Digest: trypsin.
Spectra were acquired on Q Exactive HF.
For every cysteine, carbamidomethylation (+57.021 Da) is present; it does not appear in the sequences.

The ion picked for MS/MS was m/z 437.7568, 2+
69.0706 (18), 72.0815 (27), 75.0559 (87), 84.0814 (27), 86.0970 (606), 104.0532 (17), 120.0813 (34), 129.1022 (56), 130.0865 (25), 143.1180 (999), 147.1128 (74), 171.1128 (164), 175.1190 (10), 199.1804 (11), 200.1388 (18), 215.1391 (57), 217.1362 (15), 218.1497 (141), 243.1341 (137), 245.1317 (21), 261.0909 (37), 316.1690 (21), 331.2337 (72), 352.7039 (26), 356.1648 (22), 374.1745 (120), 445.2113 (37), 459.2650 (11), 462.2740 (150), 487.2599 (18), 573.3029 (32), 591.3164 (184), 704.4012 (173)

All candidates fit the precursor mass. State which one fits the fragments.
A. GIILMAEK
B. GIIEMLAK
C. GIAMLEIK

Option: B; peptide: GIIEMLAK.

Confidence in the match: very high
Peak labels:
Imm-K-NH3	84.0814
Imm-L/I	86.0970
Imm-M	104.0532
y(1)-H2O	129.1022
y(1)-NH3	130.0865
a(2)	143.1180
y(1)	147.1128
b(2)	171.1128
y(2)-H2O	200.1388
internal-IE-CO	215.1391
internal-ML-CO	217.1362
y(2)	218.1497
internal-IE	243.1341
internal-ML	245.1317
internal-EM	261.0909
internal-MLA	316.1690
y(3)	331.2337
y(6)++	352.7039
internal-IEM-H2O	356.1648
internal-IEM	374.1745
internal-EMLA	445.2113
y(4)	462.2740
internal-IIEM	487.2599
y(5)-H2O	573.3029
y(5)	591.3164
y(6)	704.4012